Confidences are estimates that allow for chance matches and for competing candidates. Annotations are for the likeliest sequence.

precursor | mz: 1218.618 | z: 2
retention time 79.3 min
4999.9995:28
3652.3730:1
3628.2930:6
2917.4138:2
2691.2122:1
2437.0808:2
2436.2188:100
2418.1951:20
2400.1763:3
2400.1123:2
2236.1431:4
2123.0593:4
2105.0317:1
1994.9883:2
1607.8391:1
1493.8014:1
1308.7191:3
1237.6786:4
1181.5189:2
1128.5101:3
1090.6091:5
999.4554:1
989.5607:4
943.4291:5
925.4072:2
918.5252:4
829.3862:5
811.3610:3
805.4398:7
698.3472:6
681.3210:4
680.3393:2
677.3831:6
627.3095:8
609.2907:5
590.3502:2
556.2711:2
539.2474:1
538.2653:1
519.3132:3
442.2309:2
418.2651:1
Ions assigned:
mz,ion
418.2651,y_4
442.2309,b_4
519.3132,y_5
538.2653,b_5-H2O
539.2474,b_5-NH3
556.2711,b_5
590.3502,y_6
627.3095,b_6
677.3831,y_7
680.3393,b_7-H2O
681.3210,b_7-NH3
698.3472,b_7
805.4398,y_8
829.3862,b_8
918.5252,y_9
943.4291,b_9
989.5607,y_10
1090.6091,y_11
1128.5101,b_11
1237.6786,y_12
1308.7191,y_13
1493.8014,y_15
1607.8391,y_16
1994.9883,y_20
2105.0317,y_21-H2O
2123.0593,y_21
2236.1431,y_22
2436.2188,parent
Sequence: EALQNAAMNGQAFTALQSATSALK
Estimated probability: 0.99
Mods: none
Elemental formula: C103H170N30O36S
Share of listed intensity explained: 71%
Bond coverage: 18 of 23

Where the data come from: Sample from Adineta vaga. Sample details: material: whole animal soluble protein extract. Digestion: trypsin. The spectra were recorded on timsTOF Pro.